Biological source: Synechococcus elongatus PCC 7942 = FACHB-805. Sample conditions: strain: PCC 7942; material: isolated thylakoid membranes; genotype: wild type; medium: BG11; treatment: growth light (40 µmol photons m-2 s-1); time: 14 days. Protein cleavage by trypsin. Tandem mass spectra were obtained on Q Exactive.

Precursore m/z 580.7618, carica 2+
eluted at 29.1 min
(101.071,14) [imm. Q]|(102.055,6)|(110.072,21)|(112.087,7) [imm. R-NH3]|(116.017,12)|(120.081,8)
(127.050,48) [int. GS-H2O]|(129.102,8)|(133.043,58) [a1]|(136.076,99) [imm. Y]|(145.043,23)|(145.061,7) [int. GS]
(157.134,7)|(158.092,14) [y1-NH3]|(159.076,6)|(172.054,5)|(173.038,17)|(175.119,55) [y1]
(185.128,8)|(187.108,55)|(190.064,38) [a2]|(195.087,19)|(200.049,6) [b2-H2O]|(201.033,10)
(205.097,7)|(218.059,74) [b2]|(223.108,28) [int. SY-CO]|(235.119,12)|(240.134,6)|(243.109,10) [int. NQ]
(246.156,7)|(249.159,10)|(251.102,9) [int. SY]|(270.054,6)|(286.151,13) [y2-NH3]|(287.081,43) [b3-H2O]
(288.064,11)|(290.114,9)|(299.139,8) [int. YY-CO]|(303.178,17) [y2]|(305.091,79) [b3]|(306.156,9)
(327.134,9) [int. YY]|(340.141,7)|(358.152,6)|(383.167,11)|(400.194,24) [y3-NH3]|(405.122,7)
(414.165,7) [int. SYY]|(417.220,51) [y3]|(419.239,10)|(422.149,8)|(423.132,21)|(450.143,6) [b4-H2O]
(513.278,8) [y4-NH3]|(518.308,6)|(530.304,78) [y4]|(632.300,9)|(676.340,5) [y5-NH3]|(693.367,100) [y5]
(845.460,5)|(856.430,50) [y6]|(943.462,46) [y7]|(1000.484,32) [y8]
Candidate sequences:
1. C(+57.02)GSYYINQR [very strong, 99%]
Share of listed intensity explained: 74%
Order not fixed by the main ion series: none